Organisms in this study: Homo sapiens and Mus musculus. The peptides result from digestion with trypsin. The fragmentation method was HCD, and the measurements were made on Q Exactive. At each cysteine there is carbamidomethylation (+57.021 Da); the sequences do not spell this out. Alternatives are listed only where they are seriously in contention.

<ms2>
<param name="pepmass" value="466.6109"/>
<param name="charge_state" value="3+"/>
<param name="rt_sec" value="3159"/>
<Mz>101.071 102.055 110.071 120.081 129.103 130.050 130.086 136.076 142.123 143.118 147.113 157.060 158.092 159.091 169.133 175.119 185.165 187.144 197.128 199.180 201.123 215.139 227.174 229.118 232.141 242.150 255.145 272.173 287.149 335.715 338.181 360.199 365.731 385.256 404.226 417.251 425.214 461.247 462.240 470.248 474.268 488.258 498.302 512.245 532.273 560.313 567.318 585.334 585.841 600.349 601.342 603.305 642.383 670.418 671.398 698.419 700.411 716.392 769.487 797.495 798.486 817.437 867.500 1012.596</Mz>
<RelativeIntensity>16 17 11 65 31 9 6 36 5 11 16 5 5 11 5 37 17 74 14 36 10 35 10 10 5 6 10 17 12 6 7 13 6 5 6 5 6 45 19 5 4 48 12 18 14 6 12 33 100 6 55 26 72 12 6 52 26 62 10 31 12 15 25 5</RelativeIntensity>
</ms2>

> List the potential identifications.
LRLDSIVIQQGR (firm)

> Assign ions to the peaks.
  101.071 imm(Q)
  158.092 y1-NH3
  175.119 y1
  232.141 y2
  360.199 y3
  470.248 y4-H2O
  488.258 y4
  498.302 b4
  585.334 b5
  601.342 y5
  698.419 b6
  700.411 y6
  797.495 b7
Looks chimeric with: ILFRPVASQLPR (3+), giving b2 227.174, y2 272.173, y3 385.256, y5 600.349, y8 867.500, b9 1012.596